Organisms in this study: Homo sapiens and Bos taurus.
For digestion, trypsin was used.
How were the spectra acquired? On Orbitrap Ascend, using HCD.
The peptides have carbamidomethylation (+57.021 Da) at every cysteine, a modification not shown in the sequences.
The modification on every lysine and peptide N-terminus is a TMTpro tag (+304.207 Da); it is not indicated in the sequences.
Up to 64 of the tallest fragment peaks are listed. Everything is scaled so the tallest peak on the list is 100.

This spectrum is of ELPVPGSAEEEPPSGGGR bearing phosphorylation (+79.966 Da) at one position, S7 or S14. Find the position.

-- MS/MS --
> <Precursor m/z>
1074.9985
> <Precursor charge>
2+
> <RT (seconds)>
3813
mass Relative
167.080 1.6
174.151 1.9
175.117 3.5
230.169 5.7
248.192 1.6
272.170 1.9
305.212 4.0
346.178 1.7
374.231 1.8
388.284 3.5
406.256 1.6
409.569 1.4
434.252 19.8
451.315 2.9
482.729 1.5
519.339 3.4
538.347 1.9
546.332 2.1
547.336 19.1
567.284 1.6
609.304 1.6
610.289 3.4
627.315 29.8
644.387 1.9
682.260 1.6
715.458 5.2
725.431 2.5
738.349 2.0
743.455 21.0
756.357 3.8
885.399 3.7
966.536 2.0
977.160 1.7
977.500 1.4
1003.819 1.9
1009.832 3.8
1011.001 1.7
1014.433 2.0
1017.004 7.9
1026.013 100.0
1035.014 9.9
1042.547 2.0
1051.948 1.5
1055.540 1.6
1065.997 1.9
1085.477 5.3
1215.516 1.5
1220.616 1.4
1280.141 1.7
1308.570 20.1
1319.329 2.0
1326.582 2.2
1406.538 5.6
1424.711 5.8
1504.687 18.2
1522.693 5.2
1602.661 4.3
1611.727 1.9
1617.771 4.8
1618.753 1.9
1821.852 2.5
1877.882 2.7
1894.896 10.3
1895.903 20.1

It is S7, and not S14, that fits y7 at 627.315, y11 at 1085.477 and b11 at 1522.693. Position of the modification: S7. Written out: ELPVPGS(ph)AEEEPPSGGGR.

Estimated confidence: 99%
Fragment assignments: 1026.013 is prec-H3PO4²⁺ | 627.315 is y7 | 743.455 is b4 | 1308.570 is y14-H3PO4 | 434.252 is b1 | 547.336 is b2 | 1504.687 is b11-H2O | 1424.711 is b11-H3PO4 | 1406.538 is y14 | 1085.477 is y11 | 715.458 is a4 | 1522.693 is b11 | 1617.771 is y17-H3PO4 | 1602.661 is y16 | 305.212 is intact tag | 756.357 is y8 | 885.399 is y9 | 175.117 is y1 | 519.339 is a2 | 610.289 is y7-NH3 | 738.349 is y8-H2O | 1014.433 is y10 | 1065.997 is prec-H2O²⁺ | 644.387 is b3 | 346.178 is y4 | 406.256 is a1 | 609.304 is y7-H2O